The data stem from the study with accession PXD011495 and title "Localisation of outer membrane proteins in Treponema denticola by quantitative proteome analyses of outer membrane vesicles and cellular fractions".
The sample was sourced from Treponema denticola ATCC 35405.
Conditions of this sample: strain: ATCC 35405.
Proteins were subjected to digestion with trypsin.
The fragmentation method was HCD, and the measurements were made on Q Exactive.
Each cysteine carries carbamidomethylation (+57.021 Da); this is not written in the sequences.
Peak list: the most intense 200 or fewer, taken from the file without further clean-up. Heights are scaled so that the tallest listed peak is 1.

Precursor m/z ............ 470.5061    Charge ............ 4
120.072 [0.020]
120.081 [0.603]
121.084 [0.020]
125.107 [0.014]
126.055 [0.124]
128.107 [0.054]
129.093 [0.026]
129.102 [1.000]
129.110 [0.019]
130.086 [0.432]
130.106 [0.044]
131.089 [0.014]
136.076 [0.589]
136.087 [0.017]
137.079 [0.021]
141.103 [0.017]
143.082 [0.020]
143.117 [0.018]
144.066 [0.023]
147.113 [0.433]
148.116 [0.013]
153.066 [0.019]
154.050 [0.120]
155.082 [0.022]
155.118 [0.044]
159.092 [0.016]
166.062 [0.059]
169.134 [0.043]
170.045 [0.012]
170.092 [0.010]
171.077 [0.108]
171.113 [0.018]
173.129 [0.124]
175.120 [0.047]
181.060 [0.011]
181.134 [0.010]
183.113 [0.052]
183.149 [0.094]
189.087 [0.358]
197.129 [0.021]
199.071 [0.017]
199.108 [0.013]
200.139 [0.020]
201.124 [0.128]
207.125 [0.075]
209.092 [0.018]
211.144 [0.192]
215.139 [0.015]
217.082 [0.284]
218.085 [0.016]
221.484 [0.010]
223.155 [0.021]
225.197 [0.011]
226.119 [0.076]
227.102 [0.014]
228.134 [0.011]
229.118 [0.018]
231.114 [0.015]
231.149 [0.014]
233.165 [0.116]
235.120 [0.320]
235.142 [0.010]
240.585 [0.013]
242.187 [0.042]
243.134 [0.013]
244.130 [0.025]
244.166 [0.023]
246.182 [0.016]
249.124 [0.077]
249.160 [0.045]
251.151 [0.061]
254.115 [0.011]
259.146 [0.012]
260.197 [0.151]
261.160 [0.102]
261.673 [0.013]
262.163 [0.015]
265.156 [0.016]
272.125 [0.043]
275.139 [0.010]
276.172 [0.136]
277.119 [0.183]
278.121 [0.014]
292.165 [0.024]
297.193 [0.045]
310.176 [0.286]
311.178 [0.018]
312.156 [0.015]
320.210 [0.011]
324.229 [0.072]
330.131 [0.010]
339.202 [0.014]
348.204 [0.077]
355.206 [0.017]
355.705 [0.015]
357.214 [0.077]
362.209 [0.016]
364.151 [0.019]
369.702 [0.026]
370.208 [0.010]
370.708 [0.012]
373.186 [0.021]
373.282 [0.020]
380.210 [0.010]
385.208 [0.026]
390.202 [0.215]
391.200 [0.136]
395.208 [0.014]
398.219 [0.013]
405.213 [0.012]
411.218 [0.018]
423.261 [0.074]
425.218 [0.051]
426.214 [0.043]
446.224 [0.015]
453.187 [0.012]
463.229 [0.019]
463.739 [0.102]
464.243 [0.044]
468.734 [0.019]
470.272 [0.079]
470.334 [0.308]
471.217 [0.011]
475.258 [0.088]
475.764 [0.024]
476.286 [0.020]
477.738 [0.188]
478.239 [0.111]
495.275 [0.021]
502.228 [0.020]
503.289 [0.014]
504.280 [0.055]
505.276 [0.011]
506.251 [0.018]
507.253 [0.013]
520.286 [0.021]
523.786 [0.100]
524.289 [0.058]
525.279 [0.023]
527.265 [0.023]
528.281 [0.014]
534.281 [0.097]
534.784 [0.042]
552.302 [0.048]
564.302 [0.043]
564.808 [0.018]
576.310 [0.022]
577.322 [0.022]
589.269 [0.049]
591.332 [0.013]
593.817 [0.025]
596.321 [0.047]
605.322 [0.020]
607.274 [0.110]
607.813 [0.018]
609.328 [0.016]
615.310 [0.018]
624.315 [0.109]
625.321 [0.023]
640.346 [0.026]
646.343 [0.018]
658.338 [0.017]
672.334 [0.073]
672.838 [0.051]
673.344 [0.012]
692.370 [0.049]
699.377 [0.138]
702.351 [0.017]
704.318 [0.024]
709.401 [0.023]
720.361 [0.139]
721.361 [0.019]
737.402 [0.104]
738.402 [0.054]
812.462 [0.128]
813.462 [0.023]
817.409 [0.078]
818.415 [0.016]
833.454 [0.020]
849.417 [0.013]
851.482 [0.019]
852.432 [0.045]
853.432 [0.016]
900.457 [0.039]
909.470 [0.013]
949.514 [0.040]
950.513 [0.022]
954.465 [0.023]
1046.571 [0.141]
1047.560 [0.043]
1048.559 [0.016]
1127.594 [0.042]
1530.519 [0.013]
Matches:
* LSEFKDIPHLFEIYK, probability 99%
Mods: none
Elemental formula: C91H135N19O24
Monoisotopic mass: 1877.9927 Da
Backbone bonds with an ion: 11 of 14
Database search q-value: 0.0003
Precursor neutral mass: 1877.995 Da
Order not shown by the fragments: L1-S2, E3-K5
Assigned peaks: 129.10 y1-H2O, 120.08 F immonium, 136.08 Y immonium, 147.11 y1, 130.09 y1-NH3, 310.18 y2, 390.20 internal LFE, 1046.57 y8, 720.36 b6, 699.38 y5, 391.20 internal FKD, 201.12 b2, 812.46 y6, 173.13 a2, 624.32 internal PHLFE, 737.40 internal PHLFEI, 523.79 y8 2+, 534.28 b9 2+, 475.26 y7 2+, 348.20 internal IPH, 357.21 internal KDI, 423.26 y3, 524.29 y8 2+ iso1, 504.28 internal FKDI, 738.40 internal PHLFEI iso1, 183.11 b2-H2O, 552.30 y4, 130.11 y1-H2O iso1, 534.78 b9 2+ iso1, 949.51 y7, 292.17 y2-H2O, 475.76 y7 2+ iso1, 525.28 b9-H2O 2+, 527.27 internal HLFE, 625.32 internal PHLFE iso1, 813.46 y6 iso1, 950.51 y7 iso1, 137.08 Y immonium iso1, 495.28 internal PHLF, 833.45 b7, 121.08 F immonium iso1, 605.32 b5, 364.15 internal SEF, 721.36 b6 iso1, 463.23 internal DIPH, 311.18 y2 iso1, 702.35 b6-H2O, 312.16 b3-H2O, 131.09 y1-NH3 iso1, 503.29 internal LFEI, 148.12 y1 iso1, 398.22 y6-NH3 2+, 405.21 internal EFK